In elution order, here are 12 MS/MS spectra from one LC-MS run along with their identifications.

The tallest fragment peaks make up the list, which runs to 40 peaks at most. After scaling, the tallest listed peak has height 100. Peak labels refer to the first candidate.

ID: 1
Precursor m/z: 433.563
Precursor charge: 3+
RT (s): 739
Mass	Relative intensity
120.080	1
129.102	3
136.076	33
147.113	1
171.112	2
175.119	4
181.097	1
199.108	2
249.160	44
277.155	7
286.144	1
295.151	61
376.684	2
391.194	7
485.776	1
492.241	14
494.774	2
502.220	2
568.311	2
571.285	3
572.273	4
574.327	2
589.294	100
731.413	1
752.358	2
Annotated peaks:
- 175.119: y1
- 731.413: y6
- 494.774: y8++
- 568.311: y9++
- 485.776: y8-H2O++
- 120.080: imm. F
- 136.076: imm. Y
Call: YFEKDKALER
Confidence: 0.90
Other contenders: none in contention
Share of listed intensity explained: 15%
Precursor neutral mass: 1297.667 Da
Order taken from the database: E3-K4, D5-E9

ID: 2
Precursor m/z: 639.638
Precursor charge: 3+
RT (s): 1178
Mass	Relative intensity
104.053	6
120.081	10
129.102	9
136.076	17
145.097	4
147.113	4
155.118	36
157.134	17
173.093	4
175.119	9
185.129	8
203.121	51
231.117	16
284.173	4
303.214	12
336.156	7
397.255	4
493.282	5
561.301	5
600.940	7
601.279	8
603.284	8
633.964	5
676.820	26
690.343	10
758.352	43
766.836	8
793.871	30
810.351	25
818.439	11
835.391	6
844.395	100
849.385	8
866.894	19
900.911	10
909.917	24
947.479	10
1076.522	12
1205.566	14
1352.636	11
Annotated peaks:
- 147.113: y1
- 601.279: y11++
- 766.836: y14++
- 810.351: y15++
- 866.894: y16++
- 185.129: b2
- 129.102: y1-H2O
- 157.134: a2
- 633.964: parent-NH3+++
- 120.081: imm. F
- 136.076: imm. Y
Call: AIISSEDEGSRSNGGFYK
Confidence: 0.90
Other contenders: none in contention
Share of listed intensity explained: 21%
Precursor neutral mass: 1915.892 Da
Order taken from the database: A1-I2, S5-D7, E8-Y17

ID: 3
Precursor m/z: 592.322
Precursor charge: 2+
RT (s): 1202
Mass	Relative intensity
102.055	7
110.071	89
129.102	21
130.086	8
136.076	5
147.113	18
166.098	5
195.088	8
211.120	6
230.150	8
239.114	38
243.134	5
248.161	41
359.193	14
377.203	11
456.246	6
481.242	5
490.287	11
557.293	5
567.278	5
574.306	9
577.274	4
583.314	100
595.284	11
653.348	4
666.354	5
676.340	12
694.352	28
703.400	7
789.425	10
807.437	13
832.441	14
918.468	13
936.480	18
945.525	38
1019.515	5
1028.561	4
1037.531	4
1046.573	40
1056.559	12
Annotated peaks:
- 147.113: y1
- 248.161: y2
- 377.203: y3
- 490.287: y4
- 703.400: y6
- 832.441: y7
- 945.525: y8
- 1046.573: y9
- 239.114: b2
- 481.242: b4
- 595.284: b5
- 694.352: b6
- 807.437: b7
- 936.480: b8
- 1037.531: b9
- 129.102: y1-H2O
- 130.086: y1-NH3
- 230.150: y2-H2O
- 359.193: y3-H2O
- 1028.561: y9-H2O
- 577.274: b5-H2O
- 676.340: b6-H2O
- 789.425: b7-H2O
- 918.468: b8-H2O
- 1019.515: b9-H2O
- 211.120: a2
- 666.354: a6
- 583.314: parent-H2O++
- 243.134: internal LE
- 456.246: internal LENV
- 102.055: imm. E
- 110.071: imm. H
Call: HTLENVLETK
Confidence: 0.99
Other contenders: none in contention
Share of listed intensity explained: 92%
Precursor neutral mass: 1182.629 Da
Order taken from the database: none

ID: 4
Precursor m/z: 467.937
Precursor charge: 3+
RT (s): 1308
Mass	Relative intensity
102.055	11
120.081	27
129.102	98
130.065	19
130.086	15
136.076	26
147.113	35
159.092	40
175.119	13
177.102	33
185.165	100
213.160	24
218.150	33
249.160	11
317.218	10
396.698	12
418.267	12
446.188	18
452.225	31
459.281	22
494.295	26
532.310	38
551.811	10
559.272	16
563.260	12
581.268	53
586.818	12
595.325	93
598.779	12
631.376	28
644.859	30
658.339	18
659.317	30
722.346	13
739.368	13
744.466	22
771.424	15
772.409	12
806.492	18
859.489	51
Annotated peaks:
- 147.113: y1
- 218.150: y2
- 317.218: y3
- 418.267: y4
- 532.310: y5
- 631.376: y6
- 744.466: y7
- 859.489: y8
- 494.295: y9++
- 551.811: y10++
- 595.325: y11++
- 644.859: y12++
- 213.160: b2
- 658.339: b6
- 771.424: b7
- 129.102: y1-H2O
- 130.086: y1-NH3
- 586.818: y11-NH3++
- 185.165: a2
- 446.188: internal SDKD
Call: LVSDKDLVNTVAK
Confidence: 0.99
Other contenders: none in contention
Share of listed intensity explained: 62%
Precursor neutral mass: 1400.789 Da
Order taken from the database: none

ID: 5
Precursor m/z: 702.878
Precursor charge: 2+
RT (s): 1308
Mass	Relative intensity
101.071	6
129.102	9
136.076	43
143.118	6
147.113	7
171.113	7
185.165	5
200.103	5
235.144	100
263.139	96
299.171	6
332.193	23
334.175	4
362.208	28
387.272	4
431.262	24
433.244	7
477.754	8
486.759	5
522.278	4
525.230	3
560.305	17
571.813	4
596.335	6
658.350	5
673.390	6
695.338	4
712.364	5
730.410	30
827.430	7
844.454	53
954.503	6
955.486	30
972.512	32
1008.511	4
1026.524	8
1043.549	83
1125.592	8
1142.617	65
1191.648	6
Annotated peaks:
- 147.113: y1
- 332.193: y3
- 431.262: y4
- 560.305: y5
- 673.390: y6
- 730.410: y7
- 844.454: y8
- 972.512: y9
- 486.759: y9++
- 1043.549: y10
- 522.278: y10++
- 1142.617: y11
- 571.813: y11++
- 263.139: b2
- 362.208: b3
- 433.244: b4
- 129.102: y1-H2O
- 954.503: y9-H2O
- 955.486: y9-NH3
- 477.754: y9-H2O++
- 1026.524: y10-NH3
- 1125.592: y11-NH3
- 235.144: a2
- 143.118: internal VA-CO
- 171.113: internal VA
- 200.103: internal AQ
- 299.171: internal VAQ
- 101.071: imm. Q
- 136.076: imm. Y
Call: YVVAQNGLEVGQK
Confidence: 0.99
Other contenders: none in contention
Share of listed intensity explained: 93%
Precursor neutral mass: 1403.741 Da
Order taken from the database: Y1-V2, G11-Q12

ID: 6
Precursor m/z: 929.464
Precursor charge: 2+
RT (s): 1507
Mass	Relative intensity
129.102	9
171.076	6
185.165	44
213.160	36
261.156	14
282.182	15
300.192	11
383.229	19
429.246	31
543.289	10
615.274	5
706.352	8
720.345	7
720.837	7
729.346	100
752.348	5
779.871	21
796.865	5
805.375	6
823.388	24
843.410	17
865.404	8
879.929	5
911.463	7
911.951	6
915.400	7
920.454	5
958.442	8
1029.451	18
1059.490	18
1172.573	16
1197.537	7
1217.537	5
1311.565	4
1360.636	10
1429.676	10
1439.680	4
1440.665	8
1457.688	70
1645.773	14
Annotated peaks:
- 261.156: y2
- 429.246: y4
- 543.289: y5
- 706.352: y6
- 843.410: y7
- 958.442: y8
- 1059.490: y9
- 1172.573: y10
- 1360.636: y12
- 1457.688: y13
- 729.346: y13++
- 779.871: y14++
- 1645.773: y15
- 823.388: y15++
- 879.929: y16++
- 213.160: b2
- 300.192: b3
- 1429.676: b13
- 129.102: y1-H2O
- 1439.680: y13-H2O
- 1440.665: y13-NH3
- 720.345: y13-H2O++
- 720.837: y13-NH3++
- 282.182: b3-H2O
- 383.229: b4-H2O
- 185.165: a2
- 920.454: parent-H2O++
Call: VISTPGMLTDHYNPANK
Confidence: 0.99
Other contenders: none in contention
Share of listed intensity explained: 86%
Precursor neutral mass: 1856.913 Da
Order taken from the database: G6-M7, P14-A15, N16-K17

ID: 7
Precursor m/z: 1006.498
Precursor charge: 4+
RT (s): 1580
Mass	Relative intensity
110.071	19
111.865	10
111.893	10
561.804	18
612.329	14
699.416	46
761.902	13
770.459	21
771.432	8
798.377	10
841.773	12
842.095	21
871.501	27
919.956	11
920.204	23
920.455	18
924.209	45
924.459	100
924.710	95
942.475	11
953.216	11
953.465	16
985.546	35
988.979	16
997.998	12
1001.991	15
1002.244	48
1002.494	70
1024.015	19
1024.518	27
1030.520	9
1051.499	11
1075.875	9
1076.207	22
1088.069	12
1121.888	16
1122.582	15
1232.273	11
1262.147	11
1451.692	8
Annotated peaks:
- 699.416: y6
- 770.459: y7
- 871.501: y8
- 985.546: y9
- 561.804: y10++
- 612.329: y11++
- 761.902: y14++
- 942.475: y17++
- 1024.015: y18++
- 1088.069: y19++
- 1262.147: y22++
- 841.773: y22+++
- 1075.875: y28+++
- 924.209: y32++++
- 798.377: b7
- 988.979: b17++
- 1051.499: b27+++
- 1001.991: parent-H2O++++
- 1002.244: parent-NH3++++
- 110.071: imm. H
- 924.459: y32++++ 13C
- 924.710: y32++++ 13C2
- 1002.494: parent-NH3++++ 13C
- 1024.518: y18++ 13C
- 1076.207: y28+++ 13C
Call: LTDPSFHHTVYMAPNHKYFVDVAETHNTAPVTNLR
Confidence: 0.90
Other contenders: none in contention
Share of listed intensity explained: 78%
Precursor neutral mass: 4021.963 Da
Order taken from the database: L1-D3, P4-H7, H8-A13, P14-H16, F19-D21, V22-E24, P30-R35

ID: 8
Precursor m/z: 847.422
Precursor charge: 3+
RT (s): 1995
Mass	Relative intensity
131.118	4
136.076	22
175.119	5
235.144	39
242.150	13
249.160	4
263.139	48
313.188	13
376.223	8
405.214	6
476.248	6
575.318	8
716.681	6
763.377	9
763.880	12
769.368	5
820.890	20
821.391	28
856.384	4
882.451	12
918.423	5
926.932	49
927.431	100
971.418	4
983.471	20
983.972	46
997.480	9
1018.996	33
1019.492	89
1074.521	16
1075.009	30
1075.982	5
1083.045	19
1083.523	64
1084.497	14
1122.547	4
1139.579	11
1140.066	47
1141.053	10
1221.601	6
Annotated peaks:
- 175.119: y1
- 769.368: y6
- 882.451: y7
- 997.480: y8
- 763.377: y13++
- 820.890: y14++
- 926.932: y16++
- 983.471: y17++
- 1018.996: y18++
- 263.139: b2
- 376.223: b3
- 575.318: b5
- 918.423: y16-NH3++
- 763.880: b14-NH3++
- 821.391: b15-NH3++
- 235.144: a2
- 242.150: internal IQ
- 313.188: internal IQA
- 405.214: internal YIQ
- 476.248: internal YIQA
- 136.076: imm. Y
- 927.431: y16++ 13C
Call: VYIQALPDDRASVDDLNSMYVR
Confidence: 0.99
Other contenders: none in contention
Share of listed intensity explained: 55%
Precursor neutral mass: 2539.244 Da
Order taken from the database: V1-Y2, P7-D8, R10-D14, N17-V21

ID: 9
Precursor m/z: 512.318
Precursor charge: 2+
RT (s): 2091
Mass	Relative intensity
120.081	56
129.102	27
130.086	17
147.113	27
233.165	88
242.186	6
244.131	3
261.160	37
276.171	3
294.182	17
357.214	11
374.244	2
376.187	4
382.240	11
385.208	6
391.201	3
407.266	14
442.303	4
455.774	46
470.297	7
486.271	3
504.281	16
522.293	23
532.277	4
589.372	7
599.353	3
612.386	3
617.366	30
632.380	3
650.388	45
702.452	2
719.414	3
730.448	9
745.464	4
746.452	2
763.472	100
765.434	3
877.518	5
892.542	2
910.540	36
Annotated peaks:
- 147.113: y1
- 294.182: y2
- 407.266: y3
- 522.293: y4
- 650.388: y5
- 763.472: y6
- 382.240: y6++
- 910.540: y7
- 455.774: y7++
- 261.160: b2
- 374.244: b3
- 617.366: b5
- 730.448: b6
- 877.518: b7
- 129.102: y1-H2O
- 130.086: y1-NH3
- 276.171: y2-H2O
- 504.281: y4-H2O
- 632.380: y5-H2O
- 745.464: y6-H2O
- 746.452: y6-NH3
- 599.353: b5-H2O
- 357.214: b6-NH3++
- 233.165: a2
- 589.372: a5
- 702.452: a6
- 242.186: internal LK
- 244.131: internal KD
- 376.187: internal DIF
- 470.297: internal LKDI
- 120.081: imm. F
Call: LFLKDIFK
Confidence: 0.99
Other contenders: none in contention
Share of listed intensity explained: 96%
Precursor neutral mass: 1022.621 Da
Order taken from the database: none

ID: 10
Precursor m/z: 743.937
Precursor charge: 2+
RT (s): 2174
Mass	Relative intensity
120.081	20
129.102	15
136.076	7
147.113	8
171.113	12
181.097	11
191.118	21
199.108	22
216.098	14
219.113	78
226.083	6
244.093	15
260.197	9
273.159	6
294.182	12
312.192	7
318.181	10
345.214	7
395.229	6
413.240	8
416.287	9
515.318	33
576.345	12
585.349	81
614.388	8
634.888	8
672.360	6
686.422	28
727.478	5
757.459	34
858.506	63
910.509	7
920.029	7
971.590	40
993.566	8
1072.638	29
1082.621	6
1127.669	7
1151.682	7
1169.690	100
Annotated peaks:
- 147.113: y1
- 260.197: y2
- 416.287: y4
- 686.422: y7
- 757.459: y8
- 858.506: y9
- 971.590: y10
- 1072.638: y11
- 1169.690: y12
- 585.349: y12++
- 634.888: y13++
- 219.113: b2
- 318.181: b3
- 129.102: y1-H2O
- 1151.682: y12-H2O
- 576.345: y12-H2O++
- 191.118: a2
- 171.113: internal AV
- 181.097: internal PT-H2O
- 199.108: internal PT
- 294.182: internal PTL-H2O
- 312.192: internal PTL
- 413.240: internal PTLT
- 120.081: imm. F
Call: FAVPTLTAGNVGVLK
Confidence: 0.99
Other contenders: none in contention
Share of listed intensity explained: 81%
Precursor neutral mass: 1485.859 Da
Order taken from the database: F1-A2, G9-V11, G12-V13

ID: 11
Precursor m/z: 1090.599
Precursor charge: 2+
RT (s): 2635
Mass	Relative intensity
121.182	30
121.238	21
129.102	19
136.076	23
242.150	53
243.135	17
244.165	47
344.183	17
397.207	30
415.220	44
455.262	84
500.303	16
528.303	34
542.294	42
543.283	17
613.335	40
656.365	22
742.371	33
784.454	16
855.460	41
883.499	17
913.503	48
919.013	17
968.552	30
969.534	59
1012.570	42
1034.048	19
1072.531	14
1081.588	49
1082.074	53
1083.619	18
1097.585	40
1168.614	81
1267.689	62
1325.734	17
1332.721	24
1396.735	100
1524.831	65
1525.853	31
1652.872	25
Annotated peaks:
- 244.165: y2
- 455.262: y4
- 542.294: y5
- 613.335: y6
- 742.371: y7
- 855.460: y8
- 968.552: y9
- 1097.585: y10
- 1168.614: y11
- 1267.689: y12
- 1396.735: y13
- 1524.831: y14
- 1652.872: y15
- 883.499: y16++
- 919.013: y17++
- 969.534: y18++
- 1034.048: y19++
- 243.135: b2
- 344.183: b3
- 415.220: b4
- 528.303: b5
- 656.365: b6
- 784.454: b7
- 913.503: b8
- 1012.570: b9
- 1083.619: b10
- 1325.734: b12
- 129.102: y1-H2O
- 397.207: b4-H2O
- 1081.588: parent-H2O++
- 1082.074: parent-NH3++
- 242.150: internal LQ
Call: IETALQKEVAEILEASPNPK
Confidence: 0.99
Other contenders: none in contention
Share of listed intensity explained: 88%
Precursor neutral mass: 2179.183 Da
Order taken from the database: P17-N18, P19-K20

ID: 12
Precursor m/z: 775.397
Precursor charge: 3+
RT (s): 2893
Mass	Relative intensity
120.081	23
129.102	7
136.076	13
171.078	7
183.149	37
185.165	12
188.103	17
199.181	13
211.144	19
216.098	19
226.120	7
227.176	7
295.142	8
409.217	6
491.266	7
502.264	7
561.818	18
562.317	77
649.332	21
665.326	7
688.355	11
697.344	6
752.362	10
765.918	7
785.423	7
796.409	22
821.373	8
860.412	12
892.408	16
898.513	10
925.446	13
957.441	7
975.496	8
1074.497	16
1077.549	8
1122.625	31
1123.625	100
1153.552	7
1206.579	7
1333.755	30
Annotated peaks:
- 491.266: y4
- 649.332: y6
- 796.409: y7
- 925.446: y8
- 1153.552: y10
- 129.102: y1-H2O
- 821.373: y14-H2O++
- 185.165: a2
- 120.081: imm. F
- 136.076: imm. Y
Call: VIPIIEDEYVDLEFGTGC[+71.0371]LK
Confidence: 0.90
Other contenders: none in contention
Precursor neutral mass: 2323.169 Da

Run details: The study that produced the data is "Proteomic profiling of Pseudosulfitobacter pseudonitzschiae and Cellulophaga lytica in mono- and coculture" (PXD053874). The study covers Cellulophaga lytica and Pseudosulfitobacter pseudonitzschiae. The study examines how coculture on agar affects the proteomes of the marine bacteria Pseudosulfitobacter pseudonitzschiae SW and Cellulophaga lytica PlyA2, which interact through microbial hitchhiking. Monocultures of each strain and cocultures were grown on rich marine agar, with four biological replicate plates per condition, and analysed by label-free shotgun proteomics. Recorded for this sample: material: cells from agar colonies; medium: RMAR agar (1.2% agar). The digesting enzyme was trypsin. Mass spectrometer Orbitrap Exploris 480, fragmentation HCD.